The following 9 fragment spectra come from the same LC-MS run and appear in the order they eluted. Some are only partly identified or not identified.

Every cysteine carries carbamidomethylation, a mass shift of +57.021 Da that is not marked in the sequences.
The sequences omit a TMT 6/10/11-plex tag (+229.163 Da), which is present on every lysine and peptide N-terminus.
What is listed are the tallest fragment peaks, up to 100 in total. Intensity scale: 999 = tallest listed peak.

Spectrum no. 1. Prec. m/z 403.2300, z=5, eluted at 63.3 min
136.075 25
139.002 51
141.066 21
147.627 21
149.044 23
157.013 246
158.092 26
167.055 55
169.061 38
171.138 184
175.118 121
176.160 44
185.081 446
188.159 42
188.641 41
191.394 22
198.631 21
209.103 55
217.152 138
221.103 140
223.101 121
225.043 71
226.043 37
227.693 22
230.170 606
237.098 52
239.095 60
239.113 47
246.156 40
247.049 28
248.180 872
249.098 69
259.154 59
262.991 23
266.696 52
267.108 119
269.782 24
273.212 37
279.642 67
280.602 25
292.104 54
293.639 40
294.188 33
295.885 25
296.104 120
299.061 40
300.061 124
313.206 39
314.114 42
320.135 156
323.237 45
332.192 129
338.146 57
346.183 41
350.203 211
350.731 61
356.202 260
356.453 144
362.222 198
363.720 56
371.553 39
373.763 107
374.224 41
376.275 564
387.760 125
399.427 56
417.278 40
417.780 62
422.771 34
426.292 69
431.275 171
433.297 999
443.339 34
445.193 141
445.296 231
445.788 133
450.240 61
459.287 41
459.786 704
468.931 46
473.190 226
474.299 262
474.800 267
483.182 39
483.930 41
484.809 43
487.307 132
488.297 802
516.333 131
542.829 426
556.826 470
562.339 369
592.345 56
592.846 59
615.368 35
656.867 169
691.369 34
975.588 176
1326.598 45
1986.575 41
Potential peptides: none found

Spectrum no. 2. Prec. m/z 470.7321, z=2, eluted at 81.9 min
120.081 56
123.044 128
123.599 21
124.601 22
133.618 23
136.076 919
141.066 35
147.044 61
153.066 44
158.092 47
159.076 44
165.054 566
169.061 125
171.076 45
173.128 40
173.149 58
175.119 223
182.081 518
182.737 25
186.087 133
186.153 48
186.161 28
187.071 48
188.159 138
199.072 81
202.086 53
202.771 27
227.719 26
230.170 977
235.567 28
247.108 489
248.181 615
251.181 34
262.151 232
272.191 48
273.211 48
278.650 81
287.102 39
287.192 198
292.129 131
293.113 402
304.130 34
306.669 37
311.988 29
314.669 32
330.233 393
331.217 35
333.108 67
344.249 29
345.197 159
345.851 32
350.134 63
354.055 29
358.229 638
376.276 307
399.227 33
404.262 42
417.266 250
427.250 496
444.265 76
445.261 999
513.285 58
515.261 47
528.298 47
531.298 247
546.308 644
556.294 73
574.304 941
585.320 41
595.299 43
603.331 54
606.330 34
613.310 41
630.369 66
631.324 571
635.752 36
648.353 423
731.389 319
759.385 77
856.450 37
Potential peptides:
* GASEGQY [moderate, 80%]
Peak annotations:
445.261  b3
230.170  cleaved tag
574.304  b4
136.076  Imm-Y
546.308  a4
358.229  b2
631.324  b5
182.081  y1
427.250  b3-H2O
293.113  y2-NH3
330.233  a2
731.389  a6
417.266  a3
287.192  b1
186.087  int GQ
292.129  y2-H2O
169.061  int EG-H2O
759.385  b6
556.294  b4-H2O
350.134  y3-NH3
603.331  a5
187.071  int EG
158.092  int GQ-CO
159.076  int AS
613.310  b5-H2O
141.066  int AS-H2O

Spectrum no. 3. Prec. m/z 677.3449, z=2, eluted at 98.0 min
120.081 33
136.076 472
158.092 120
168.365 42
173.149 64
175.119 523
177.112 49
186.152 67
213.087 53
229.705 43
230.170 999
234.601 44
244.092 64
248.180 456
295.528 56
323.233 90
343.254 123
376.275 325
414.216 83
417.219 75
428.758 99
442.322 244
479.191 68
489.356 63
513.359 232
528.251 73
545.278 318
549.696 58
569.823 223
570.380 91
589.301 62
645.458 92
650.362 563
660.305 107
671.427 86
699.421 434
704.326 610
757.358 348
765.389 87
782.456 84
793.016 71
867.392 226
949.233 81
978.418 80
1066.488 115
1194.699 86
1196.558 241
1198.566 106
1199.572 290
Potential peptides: unassigned

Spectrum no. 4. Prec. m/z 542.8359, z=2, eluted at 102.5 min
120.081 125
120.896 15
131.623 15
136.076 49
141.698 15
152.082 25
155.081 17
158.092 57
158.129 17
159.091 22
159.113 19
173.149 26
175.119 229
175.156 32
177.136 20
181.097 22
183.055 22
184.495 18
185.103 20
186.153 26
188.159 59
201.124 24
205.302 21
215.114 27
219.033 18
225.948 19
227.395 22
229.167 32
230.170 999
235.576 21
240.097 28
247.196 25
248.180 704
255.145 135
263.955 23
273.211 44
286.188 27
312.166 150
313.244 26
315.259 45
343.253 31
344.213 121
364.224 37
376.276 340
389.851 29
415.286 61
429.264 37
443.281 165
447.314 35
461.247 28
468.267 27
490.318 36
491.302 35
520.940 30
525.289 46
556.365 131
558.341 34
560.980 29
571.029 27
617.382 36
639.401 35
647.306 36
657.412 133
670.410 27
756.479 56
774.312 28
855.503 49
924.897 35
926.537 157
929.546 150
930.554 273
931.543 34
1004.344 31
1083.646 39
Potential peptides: unassigned

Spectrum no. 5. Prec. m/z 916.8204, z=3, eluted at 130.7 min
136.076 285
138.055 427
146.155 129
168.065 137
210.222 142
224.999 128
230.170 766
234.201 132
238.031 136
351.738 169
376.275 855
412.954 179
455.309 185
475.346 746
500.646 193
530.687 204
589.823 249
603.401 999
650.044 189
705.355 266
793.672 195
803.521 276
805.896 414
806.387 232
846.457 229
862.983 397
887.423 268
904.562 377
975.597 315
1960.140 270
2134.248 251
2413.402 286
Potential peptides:
* RGFSVSVESACSNYATTVQVK [very high, 99%]
PTMs: only the fixed ones
Elemental formula: C113[13C]8H196N30[15N]2O38S
Explained intensity: 62%
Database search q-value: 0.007
Peak annotations:
603.401  y3
376.275  y1
230.170  cleaved tag
475.346  y2
805.896  b13²⁺
904.562  y6
975.597  y7
136.076  Imm-Y
803.521  y5
887.423  b14²⁺
705.355  b11²⁺
589.823  b9²⁺
846.457  b6-NH3
351.738  y4²⁺

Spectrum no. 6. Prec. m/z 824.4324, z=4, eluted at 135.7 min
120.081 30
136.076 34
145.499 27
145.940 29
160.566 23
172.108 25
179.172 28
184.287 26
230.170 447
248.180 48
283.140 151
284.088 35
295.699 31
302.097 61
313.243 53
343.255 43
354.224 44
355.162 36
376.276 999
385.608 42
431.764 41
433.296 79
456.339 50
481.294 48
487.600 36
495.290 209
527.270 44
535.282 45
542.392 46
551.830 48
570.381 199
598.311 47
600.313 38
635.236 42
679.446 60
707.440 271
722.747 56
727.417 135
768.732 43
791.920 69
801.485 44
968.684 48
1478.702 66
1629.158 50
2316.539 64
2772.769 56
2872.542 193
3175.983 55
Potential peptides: no peptide assigned

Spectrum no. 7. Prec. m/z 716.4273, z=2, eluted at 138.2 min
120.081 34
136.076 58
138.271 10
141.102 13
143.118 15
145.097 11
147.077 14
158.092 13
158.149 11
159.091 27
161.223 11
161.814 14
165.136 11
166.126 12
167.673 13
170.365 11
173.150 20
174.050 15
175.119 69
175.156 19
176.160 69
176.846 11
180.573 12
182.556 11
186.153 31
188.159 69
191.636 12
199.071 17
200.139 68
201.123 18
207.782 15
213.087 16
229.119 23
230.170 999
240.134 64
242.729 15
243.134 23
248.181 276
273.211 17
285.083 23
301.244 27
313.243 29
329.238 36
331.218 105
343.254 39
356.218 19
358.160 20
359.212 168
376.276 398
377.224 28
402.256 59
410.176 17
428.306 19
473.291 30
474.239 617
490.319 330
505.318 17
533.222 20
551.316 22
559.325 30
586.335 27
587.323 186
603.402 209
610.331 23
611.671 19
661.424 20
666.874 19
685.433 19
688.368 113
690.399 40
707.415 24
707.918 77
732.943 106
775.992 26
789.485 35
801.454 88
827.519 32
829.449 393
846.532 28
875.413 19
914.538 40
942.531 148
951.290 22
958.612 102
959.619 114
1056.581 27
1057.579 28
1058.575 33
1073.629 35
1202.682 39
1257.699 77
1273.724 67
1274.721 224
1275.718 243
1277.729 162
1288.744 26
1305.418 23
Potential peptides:
* EDLELINK [moderate, 70%]
Peak annotations:
230.170  cleaved tag
474.239  b2
376.276  y1
829.449  b5
490.319  y2
603.402  y3
587.323  b3
359.212  b1
942.531  b6
959.619  y6 M+1
331.218  a1
958.612  y6
801.454  a5
707.918  precursor-NH3²⁺
914.538  a6
1073.629  y7
1058.575  b7 M+2
827.519  y5-H2O
473.291  y2-NH3
559.325  a3
1057.579  b7 M+1
1056.581  b7
707.415  precursor-H2O²⁺
229.119  int DL
243.134  int LE
358.160  int DLE
356.218  int LEL
201.123  int DL-CO

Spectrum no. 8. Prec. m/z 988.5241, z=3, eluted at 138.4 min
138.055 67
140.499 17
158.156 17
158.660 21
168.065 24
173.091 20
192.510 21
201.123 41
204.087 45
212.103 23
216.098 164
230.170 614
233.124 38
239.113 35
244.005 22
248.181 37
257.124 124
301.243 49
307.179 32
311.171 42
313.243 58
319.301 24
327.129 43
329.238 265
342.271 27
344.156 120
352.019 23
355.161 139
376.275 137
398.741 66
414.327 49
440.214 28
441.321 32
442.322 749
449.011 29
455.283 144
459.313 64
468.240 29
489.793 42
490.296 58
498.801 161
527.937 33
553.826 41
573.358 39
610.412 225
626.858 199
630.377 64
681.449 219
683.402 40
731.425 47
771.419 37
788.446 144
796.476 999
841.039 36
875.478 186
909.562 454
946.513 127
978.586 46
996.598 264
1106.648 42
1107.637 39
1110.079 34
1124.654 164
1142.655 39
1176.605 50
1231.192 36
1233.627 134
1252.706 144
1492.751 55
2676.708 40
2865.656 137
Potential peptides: no reliable match

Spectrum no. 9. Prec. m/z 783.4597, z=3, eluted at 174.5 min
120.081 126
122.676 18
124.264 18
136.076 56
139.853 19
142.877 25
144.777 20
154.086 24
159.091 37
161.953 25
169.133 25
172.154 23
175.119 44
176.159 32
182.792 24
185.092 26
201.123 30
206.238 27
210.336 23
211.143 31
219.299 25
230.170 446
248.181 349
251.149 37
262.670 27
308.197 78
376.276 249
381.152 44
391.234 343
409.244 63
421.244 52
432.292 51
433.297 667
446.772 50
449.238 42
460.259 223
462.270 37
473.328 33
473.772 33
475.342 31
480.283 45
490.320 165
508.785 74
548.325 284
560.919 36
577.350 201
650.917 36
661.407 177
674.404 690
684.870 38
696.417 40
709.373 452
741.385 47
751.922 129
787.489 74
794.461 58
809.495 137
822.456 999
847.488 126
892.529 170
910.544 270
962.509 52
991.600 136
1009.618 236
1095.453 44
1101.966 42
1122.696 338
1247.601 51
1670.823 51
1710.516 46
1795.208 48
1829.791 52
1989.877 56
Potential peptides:
* YTSQLPPLTAFILPSGGK [high, 90%]
PTMs: only the fixed ones
Elemental formula: C105[13C]8H180N22[15N]2O29
Explained intensity: 50%
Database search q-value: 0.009
Peak annotations:
822.456  b5
674.404  y5
433.297  y2
709.373  b4
230.170  cleaved tag
376.276  y1
577.350  y4
490.320  y3
120.081  Imm-F
308.197  int LPP
787.489  y6
409.244  int PPLT
794.461  a5
136.076  Imm-Y
480.283  int PPLTA
211.143  int LP
185.092  int PS

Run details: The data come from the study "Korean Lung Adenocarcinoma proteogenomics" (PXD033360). Sample origin: Homo sapiens. The sample: material: lung tissue; clinical group: never-smoker lung adenocarcinoma without EGFR or ALK alteration; extract: tryptic peptides, high-pH reversed-phase fraction, global proteome; fraction: 5. Proteins were subjected to digestion with trypsin. Precursors were fragmented using HCD; instrument: Q Exactive.